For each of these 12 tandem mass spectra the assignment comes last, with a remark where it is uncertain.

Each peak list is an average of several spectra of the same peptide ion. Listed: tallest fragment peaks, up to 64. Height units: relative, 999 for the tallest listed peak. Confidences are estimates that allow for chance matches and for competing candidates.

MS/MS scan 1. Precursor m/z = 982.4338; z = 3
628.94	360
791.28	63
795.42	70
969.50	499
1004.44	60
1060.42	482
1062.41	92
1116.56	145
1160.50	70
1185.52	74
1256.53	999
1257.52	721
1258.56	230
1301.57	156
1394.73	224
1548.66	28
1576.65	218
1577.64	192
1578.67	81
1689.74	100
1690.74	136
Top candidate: ARPYSGYENFDFEIPVGGGVSDC(+45.99)YTR
Match probability: 60%
Runners-up: another sequence or form - 40%
Annotated peaks:
| m/z | ion |
|---|---|
| 628.94 | y12^2+ |
| 795.42 | b7 |
| 1060.42 | y10 |
| 1185.52 | b10 |
| 1256.53 | y12 |
| 1257.52 | y12 M+1 |
| 1548.66 | a13 |
| 1576.65 | b13 |
| 1577.64 | b13 M+1 |
| 1689.74 | b14 |

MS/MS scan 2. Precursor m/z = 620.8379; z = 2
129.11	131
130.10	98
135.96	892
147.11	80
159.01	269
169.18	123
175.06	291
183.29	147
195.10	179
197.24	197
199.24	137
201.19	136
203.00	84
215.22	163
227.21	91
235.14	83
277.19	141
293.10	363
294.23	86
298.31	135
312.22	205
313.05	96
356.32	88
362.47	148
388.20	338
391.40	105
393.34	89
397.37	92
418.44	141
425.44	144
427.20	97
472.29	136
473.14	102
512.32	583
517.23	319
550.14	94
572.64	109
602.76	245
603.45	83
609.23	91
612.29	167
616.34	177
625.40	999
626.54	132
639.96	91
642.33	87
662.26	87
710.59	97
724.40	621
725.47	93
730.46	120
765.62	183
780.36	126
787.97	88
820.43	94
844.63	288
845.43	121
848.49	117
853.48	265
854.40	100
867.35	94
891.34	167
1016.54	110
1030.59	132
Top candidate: Q(-17.03)LYEVLSLHR
Match probability: 99%
Annotated peaks:
| m/z | ion |
|---|---|
| 135.96 | Y immonium |
| 175.06 | y1 |
| 197.24 | a2 |
| 312.22 | y2 |
| 388.20 | b3 |
| 512.32 | y4 |
| 517.23 | b4 |
| 616.34 | b5 |
| 625.40 | y5 |
| 626.54 | y5 M+1 |
| 724.40 | y6 |
| 725.47 | y6 M+1 |
| 853.48 | y7 |
| 854.40 | y7 M+1 |
| 1016.54 | y8 |

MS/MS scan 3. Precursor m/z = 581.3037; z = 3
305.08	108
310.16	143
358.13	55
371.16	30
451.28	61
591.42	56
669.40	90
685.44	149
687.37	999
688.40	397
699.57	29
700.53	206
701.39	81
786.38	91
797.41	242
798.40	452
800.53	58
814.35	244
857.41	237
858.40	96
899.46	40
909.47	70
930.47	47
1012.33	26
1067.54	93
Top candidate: QQVLEDTIQPAIDSGK
Match probability: 60%
Runners-up: another sequence or form - 40%
Annotated peaks:
| m/z | ion |
|---|---|
| 451.28 | b4-18 |
| 687.37 | y7 |
| 688.40 | y7 M+1 |
| 786.38 | a7 |
| 797.41 | b7-17 or y8-18 |
| 798.40 | b15^2+ |
| 814.35 | b7 |
| 909.47 | b8-18 |

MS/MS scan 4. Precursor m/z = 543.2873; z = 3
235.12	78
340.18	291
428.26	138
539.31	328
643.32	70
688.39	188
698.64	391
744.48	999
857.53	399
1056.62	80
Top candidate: MTPGGQAQIGNVDLVK
Match probability: 90%
Annotated peaks:
| m/z | ion |
|---|---|
| 643.32 | b7 |
| 698.64 | y14^2+ |
| 744.48 | y7 |
| 857.53 | y8 |
| 1056.62 | y10 |

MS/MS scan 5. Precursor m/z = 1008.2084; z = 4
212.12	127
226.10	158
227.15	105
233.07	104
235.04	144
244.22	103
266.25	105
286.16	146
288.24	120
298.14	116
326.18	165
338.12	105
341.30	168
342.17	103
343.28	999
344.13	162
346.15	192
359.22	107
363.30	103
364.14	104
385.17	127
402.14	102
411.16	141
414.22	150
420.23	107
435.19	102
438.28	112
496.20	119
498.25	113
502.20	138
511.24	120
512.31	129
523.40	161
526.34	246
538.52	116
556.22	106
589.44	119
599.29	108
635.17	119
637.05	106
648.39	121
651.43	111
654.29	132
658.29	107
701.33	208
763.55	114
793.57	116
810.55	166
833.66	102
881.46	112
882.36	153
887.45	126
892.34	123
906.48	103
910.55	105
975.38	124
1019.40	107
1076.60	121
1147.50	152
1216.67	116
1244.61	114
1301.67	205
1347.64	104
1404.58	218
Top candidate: PM(+15.99)MQTEDGQIEESYSISAGLDFPSVGPQHAYLN(+0.98)STGR
Match probability: 50%
Runners-up: PMM(+15.99)QTEDGQIEESYSISAGLDFPSVGPQHAYLN(+0.98)STGR - 40%
Annotated peaks (top candidate):
| m/z | ion |
|---|---|
| 402.14 | y4-18 |
| 420.23 | y4 |
| 648.39 | y6 |
| 651.43 | y12^2+ |
| 654.29 | y18^3+ |
| 763.55 | y22^3+ |
| 882.36 | y8 |
| 906.48 | b8 |
| 1019.40 | y9 |
| 1147.50 | y10 or b10 |
| 1244.61 | y11 |
| 1301.67 | y12 |

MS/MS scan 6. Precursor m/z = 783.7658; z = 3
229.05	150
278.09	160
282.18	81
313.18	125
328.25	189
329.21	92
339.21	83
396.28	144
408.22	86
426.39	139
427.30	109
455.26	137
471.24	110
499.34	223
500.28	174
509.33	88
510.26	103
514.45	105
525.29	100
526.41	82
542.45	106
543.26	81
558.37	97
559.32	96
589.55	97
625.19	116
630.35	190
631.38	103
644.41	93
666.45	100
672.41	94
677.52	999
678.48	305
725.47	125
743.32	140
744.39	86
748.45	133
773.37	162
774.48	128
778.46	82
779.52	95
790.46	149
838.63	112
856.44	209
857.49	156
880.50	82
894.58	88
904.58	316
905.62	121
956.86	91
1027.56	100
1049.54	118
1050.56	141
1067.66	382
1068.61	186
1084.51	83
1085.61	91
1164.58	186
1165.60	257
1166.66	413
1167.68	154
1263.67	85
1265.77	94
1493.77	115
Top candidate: AIIDSADGLPMVVYNIPAL(+6.02)SGVK
Match probability: 90%
Annotated peaks:
| m/z | ion |
|---|---|
| 339.21 | y7^2+ |
| 509.33 | y5 |
| 677.52 | y7 |
| 678.48 | y7 M+1 |
| 743.32 | b8 |
| 744.39 | b8 M+1 |
| 790.46 | y8 |
| 856.44 | b9 |
| 904.58 | y9 |
| 905.62 | y9 M+1 |
| 1050.56 | y10-17 |
| 1067.66 | y10 |
| 1068.61 | y10 M+1 |
| 1084.51 | b11 |
| 1165.60 | b12-18 |
| 1166.66 | y11 |
| 1167.68 | y11 M+1 |
| 1265.77 | y12 |
| 1493.77 | y14 |

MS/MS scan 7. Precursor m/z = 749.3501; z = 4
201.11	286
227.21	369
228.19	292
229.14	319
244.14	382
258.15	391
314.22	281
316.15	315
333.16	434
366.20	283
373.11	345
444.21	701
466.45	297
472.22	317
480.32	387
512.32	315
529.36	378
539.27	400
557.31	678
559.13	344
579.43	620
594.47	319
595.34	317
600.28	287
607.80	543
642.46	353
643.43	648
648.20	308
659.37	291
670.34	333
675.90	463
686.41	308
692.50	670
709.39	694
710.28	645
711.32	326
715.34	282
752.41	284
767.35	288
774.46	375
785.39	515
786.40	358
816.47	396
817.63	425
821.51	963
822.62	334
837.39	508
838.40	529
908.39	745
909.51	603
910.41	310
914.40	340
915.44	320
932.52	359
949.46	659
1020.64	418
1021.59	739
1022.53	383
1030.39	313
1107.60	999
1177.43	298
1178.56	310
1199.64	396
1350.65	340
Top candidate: LLSPSTADEIWNEC(+57.02)NELLAQDN(+0.98)FSAR
Match probability: 50%
Runners-up: LLSPSTADEIWN(+0.98)EC(+57.02)NELLAQDNFSAR - 20%; LLSPSTADEIWNEC(+57.02)N(+0.98)ELLAQDNFSAR - 15%
Annotated peaks (top candidate):
| m/z | ion |
|---|---|
| 227.21 | b2 |
| 314.22 | b3 |
| 333.16 | y3 |
| 480.32 | y4 |
| 670.34 | b7 |
| 710.28 | y6 |
| 711.32 | y6 M+1 |
| 767.35 | b8-18 |
| 785.39 | b8 |
| 838.40 | y7 |
| 914.40 | b9 |

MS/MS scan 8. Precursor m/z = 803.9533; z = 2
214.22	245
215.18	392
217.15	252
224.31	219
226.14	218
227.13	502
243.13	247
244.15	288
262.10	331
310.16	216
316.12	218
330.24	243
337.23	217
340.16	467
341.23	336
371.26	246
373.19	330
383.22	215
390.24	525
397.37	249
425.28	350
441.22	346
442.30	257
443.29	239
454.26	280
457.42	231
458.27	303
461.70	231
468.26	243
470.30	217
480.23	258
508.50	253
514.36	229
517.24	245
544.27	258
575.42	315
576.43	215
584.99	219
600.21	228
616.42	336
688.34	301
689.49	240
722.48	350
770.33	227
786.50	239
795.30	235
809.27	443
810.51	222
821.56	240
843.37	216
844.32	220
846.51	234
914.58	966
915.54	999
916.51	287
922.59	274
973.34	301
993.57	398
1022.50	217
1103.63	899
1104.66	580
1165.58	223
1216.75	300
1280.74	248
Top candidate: LTLNGDTAVEL(+6.02)DVLK
Match probability: 90%
Annotated peaks:
| m/z | ion |
|---|---|
| 215.18 | b2 |
| 243.13 | y2-17 |
| 310.16 | b3-18 |
| 425.28 | b4-17 |
| 722.48 | y6 |
| 786.50 | b8 |
| 795.30 | p-18^2+ |
| 821.56 | y7 |
| 993.57 | y9 |
| 1165.58 | y11 |

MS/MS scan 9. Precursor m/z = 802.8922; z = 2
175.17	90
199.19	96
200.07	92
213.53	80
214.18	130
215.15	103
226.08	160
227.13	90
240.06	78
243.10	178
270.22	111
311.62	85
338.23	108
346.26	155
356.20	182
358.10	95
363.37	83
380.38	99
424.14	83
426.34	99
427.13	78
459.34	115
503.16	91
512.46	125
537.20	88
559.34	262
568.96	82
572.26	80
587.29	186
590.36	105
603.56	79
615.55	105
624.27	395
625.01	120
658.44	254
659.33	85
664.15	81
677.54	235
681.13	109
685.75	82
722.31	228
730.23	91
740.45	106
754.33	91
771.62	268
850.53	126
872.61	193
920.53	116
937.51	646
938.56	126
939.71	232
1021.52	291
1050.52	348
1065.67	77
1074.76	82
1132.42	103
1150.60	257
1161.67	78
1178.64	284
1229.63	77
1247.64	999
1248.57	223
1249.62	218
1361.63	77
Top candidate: GSVNPEC(+45.99)TLAQLGAAK
Match probability: 99%
Annotated peaks:
| m/z | ion |
|---|---|
| 226.08 | b3-18 |
| 346.26 | y4 |
| 358.10 | b4 |
| 459.34 | y5 |
| 587.29 | y6 |
| 624.27 | y12^2+ |
| 658.44 | y7 |
| 659.33 | y7 M+1 |
| 771.62 | y8 |
| 872.61 | y9 |
| 1021.52 | y10 |
| 1150.60 | y11 |
| 1229.63 | y12-18 |
| 1247.64 | y12 |
| 1248.57 | y12 M+1 |
| 1361.63 | y13 |

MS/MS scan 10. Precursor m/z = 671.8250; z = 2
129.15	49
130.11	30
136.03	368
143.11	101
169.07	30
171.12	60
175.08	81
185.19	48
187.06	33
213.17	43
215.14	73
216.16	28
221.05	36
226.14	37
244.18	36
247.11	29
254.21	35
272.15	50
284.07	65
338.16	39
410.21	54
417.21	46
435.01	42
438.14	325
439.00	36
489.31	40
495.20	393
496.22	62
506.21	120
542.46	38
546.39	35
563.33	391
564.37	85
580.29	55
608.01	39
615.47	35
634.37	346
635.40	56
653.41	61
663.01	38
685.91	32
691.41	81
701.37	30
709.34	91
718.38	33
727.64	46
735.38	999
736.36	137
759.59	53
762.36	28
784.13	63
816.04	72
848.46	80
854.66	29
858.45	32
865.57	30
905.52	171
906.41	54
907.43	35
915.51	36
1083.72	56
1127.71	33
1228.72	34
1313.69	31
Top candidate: Q(-17.03)YYGITAGPAYR
Match probability: 99%
Annotated peaks:
| m/z | ion |
|---|---|
| 136.03 | Y immonium |
| 175.08 | y1 |
| 247.11 | a2 |
| 338.16 | y2 |
| 410.21 | a3 |
| 438.14 | b3 |
| 439.00 | b3 M+1 |
| 489.31 | y4-17 |
| 495.20 | b4 |
| 496.22 | b4 M+1 |
| 506.21 | y4 |
| 563.33 | y5 |
| 564.37 | y5 M+1 |
| 580.29 | a5 |
| 634.37 | y6 |
| 635.40 | y6 M+1 |
| 663.01 | p-18^2+ |
| 691.41 | b6-18 |
| 709.34 | b6 |
| 718.38 | y7-17 |
| 735.38 | y7 |
| 736.36 | y7 M+1 |
| 762.36 | b7-18 |
| 848.46 | y8 |
| 905.52 | y9 |

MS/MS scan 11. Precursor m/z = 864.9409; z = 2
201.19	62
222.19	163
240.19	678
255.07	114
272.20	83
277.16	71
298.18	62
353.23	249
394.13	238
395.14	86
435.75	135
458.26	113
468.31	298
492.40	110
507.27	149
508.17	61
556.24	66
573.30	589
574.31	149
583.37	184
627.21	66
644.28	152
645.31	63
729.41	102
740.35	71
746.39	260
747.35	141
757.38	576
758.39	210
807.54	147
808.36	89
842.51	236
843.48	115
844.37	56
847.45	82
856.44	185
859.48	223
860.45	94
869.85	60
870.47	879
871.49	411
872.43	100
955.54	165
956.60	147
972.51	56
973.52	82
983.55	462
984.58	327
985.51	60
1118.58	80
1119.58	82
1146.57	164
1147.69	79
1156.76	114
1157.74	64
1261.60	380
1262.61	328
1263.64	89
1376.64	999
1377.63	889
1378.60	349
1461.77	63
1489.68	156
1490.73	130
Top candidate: DRGEDALIIYDDL(+6.02)SK
Match probability: 99%
Annotated peaks:
| m/z | ion |
|---|---|
| 255.07 | b2-17 |
| 272.20 | b2 |
| 353.23 | y3 |
| 435.75 | b8^2+ |
| 458.26 | b4 |
| 468.31 | y4 |
| 492.40 | b9^2+ |
| 556.24 | b5-17 |
| 573.30 | b5 |
| 574.31 | b5 M+1 |
| 583.37 | y5 |
| 627.21 | b6-17 |
| 644.28 | b6 |
| 645.31 | b6 M+1 |
| 740.35 | b7-17 |
| 746.39 | y6 |
| 747.35 | y6 M+1 |
| 757.38 | b7 |
| 758.39 | b7 M+1 |
| 807.54 | y14^2+ |
| 842.51 | a8 or y7-17 |
| 859.48 | y7 |
| 860.45 | y7 M+1 |
| 870.47 | b8 |
| 871.49 | b8 M+1 |
| 955.54 | y8-17 or a9 |
| 972.51 | y8 |
| 983.55 | b9 |
| 984.58 | b9 M+1 |
| 1118.58 | a10 |
| 1146.57 | b10 |
| 1147.69 | b10 M+1 |
| 1156.76 | y10 |
| 1157.74 | y10 M+1 |
| 1261.60 | b11 |
| 1262.61 | b11 M+1 |
| 1376.64 | b12 |
| 1377.63 | b12 M+1 |

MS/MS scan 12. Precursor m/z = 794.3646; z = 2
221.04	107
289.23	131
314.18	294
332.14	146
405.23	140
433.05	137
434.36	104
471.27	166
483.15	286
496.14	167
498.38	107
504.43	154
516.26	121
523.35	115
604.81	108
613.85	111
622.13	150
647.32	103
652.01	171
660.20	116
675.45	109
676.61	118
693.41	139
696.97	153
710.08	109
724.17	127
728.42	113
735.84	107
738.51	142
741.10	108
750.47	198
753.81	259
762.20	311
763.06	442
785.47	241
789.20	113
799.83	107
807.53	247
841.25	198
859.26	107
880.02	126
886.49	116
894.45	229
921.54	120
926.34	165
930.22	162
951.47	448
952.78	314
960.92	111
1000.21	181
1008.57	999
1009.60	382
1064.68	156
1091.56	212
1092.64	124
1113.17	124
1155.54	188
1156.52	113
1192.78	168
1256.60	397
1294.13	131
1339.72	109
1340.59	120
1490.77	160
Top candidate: PSFTM(+15.99)GGSGGGIAYNR
Match probability: 99%
Annotated peaks:
| m/z | ion |
|---|---|
| 289.23 | y2 |
| 314.18 | b3-18 |
| 332.14 | b3 |
| 405.23 | a4 |
| 434.36 | y3-18 |
| 523.35 | y4 |
| 675.45 | y6-18 |
| 693.41 | y6 |
| 750.47 | y7 |
| 785.47 | p-18^2+ |
| 807.53 | y8 |
| 894.45 | y9 |
| 951.47 | y10 |
| 1008.57 | y11 |
| 1009.60 | y11 M+1 |
| 1155.54 | y12 |
| 1156.52 | y12 M+1 |
| 1256.60 | y13 |
| 1490.77 | y15 |

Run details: Organism: Escherichia coli. Fragment ions were generated by HCD. Low-resolution MS/MS; allow 0.5 m/z on fragment masses.